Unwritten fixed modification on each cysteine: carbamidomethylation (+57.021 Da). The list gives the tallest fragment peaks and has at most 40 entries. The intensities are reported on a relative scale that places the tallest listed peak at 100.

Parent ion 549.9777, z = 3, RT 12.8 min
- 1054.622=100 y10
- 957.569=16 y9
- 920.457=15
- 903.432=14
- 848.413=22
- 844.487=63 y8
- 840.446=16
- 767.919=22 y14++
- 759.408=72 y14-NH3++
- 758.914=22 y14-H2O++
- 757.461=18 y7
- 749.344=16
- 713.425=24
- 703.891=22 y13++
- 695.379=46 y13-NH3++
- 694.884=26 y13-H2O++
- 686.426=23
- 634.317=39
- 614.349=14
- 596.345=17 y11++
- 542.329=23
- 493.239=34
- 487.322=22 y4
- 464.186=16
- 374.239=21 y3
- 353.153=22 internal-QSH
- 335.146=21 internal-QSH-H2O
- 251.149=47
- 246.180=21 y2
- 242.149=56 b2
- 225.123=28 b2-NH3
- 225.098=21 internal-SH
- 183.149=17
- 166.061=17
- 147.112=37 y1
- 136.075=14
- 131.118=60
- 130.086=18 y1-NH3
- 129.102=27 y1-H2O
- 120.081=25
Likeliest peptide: LQQSHPLSAAQIQVK
Certainty: secure
Modifications: none
Mass error: +0.5 ppm
Neutral mass: 1646.911 Da

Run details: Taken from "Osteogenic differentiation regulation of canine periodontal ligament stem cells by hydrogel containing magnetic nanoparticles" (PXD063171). Material from Canis lupus lupus was analysed. The sample: material: periodontal ligament stem cells. The digestion used trypsin. The instrument was Q Exactive.